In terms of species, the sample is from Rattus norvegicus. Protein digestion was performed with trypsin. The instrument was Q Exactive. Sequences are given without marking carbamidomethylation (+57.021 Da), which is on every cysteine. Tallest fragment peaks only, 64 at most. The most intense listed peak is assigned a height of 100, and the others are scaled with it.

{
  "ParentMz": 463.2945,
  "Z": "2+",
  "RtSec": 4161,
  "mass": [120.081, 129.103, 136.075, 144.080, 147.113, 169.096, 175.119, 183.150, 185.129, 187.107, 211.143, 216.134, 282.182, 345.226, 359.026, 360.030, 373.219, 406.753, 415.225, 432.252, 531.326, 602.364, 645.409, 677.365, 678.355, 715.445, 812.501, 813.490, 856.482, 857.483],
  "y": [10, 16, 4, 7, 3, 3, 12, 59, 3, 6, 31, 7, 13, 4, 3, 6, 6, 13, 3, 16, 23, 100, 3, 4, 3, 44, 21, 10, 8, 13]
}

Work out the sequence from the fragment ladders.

From precursor m/z 463.2945 and charge 2+, the neutral mass comes to 924.574 Da.

y series read C-terminus first; origin at water plus a proton (19.018):
y1 175.119: +156.101 = R
y3 345.226: +170.107 = maybe A + V, or G + L/I; order not shown
y4 432.252: +87.026 = S
y5 531.326: +99.074 = V
y6 602.364: +71.038 = A
y7 715.445: +113.081 = L/I
y8 812.501: +97.056 = P
Whole peptide (MH+) minus the last y ion: 113.08 = L/I

Putting the steps together: LPLAVS<gap 170.107>R. This is not a full sequence. Read L as L or I.

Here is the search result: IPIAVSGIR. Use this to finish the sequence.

GI weighs 170.106, for the gap of 170.107.
Whole peptide: calculated 924.576 Da, measured 924.574.

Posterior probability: 99%
Identified fragments: [(602.364, "y6"), (183.150, "a2"), (715.445, "y7"), (211.143, "b2"), (531.326, "y5"), (812.501, "y8"), (432.252, "y4"), (406.753, "y8++"), (282.182, "internal-PIA"), (175.119, "y1"), (187.107, "internal-VS"), (345.226, "y3"), (415.225, "y4-NH3"), (185.129, "internal-IA"), (169.096, "internal-VS-H2O")]